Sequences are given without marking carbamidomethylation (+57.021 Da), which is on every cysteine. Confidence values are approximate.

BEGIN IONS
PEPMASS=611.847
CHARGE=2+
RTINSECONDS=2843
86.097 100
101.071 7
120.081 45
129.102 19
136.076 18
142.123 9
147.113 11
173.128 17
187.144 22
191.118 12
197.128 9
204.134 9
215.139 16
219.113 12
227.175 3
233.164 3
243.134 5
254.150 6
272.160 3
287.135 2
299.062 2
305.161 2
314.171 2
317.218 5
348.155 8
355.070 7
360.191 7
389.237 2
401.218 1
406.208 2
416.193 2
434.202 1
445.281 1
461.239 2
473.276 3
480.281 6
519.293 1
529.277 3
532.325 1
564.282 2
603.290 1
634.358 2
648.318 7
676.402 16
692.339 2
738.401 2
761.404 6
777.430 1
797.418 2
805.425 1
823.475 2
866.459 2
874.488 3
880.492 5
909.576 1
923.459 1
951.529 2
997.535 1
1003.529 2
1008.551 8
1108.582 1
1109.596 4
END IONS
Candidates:
1. ITGAGFPVYIGK: confident, 99%
Modified residues: none | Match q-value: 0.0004 | Neutral mass: 1221.679 Da
Peak assignments: 147.113 is y1 | 204.134 is y2 | 317.218 is y3 | 480.281 is y4 | 676.402 is y6 | 823.475 is y7 | 880.492 is y8 | 951.529 is y9 | 1008.551 is y10 | 1109.596 is y11 | 215.139 is b2 | 272.160 is b3 | 129.102 is y1-H2O | 197.128 is b2-H2O | 254.150 is b3-H2O | 529.277 is b6-H2O | 187.144 is a2 | 287.135 is int TGAG | 360.191 is int PVY | 401.218 is int GFPV | 473.276 is int PVYI | 86.097 is imm(L/I) | 120.081 is imm(F) | 136.076 is imm(Y)

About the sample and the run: Proteins were digested with trypsin. Instrument used: Q Exactive HF.